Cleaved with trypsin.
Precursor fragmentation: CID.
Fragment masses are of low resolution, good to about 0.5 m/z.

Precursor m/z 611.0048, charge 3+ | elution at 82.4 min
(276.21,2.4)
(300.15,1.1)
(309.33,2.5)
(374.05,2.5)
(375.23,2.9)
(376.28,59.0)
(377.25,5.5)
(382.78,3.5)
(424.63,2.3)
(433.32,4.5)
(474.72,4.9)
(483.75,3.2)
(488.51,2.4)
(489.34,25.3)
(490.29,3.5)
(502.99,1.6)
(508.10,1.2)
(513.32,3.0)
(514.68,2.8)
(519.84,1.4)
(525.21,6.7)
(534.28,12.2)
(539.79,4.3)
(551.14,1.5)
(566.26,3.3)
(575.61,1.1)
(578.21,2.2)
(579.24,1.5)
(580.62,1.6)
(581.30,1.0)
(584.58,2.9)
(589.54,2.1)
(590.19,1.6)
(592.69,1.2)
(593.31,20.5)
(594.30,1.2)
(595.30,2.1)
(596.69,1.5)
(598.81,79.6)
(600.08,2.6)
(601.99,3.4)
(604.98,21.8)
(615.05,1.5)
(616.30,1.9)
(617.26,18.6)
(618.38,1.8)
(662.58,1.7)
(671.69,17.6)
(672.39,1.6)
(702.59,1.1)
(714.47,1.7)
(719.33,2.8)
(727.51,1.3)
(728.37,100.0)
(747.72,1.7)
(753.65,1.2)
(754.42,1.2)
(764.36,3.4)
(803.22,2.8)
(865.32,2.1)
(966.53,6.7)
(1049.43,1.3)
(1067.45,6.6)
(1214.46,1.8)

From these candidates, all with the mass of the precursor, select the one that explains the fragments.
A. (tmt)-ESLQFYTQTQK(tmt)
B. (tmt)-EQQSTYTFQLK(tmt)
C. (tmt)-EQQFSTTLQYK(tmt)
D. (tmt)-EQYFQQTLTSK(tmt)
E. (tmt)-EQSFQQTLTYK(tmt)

Candidate B.

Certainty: 99%
Ions assigned:
376.28: y1
489.34: y2
617.26: y3
309.33: y3 2+
764.36: y4
382.78: y4 2+
865.32: y5
433.32: y5 2+
514.68: y6 2+
803.22: b5
966.53: b6
483.75: b6 2+
1067.45: b7
534.28: b7 2+
671.69: b9 2+
728.37: b10 2+
474.72: b6-H2O 2+
525.21: b7-H2O 2+
598.81: b8-H2O 2+
719.33: b10-H2O 2+
604.98: prec-H2O 3+
377.25: y1 13C
490.29: y2 13C
618.38: y3 13C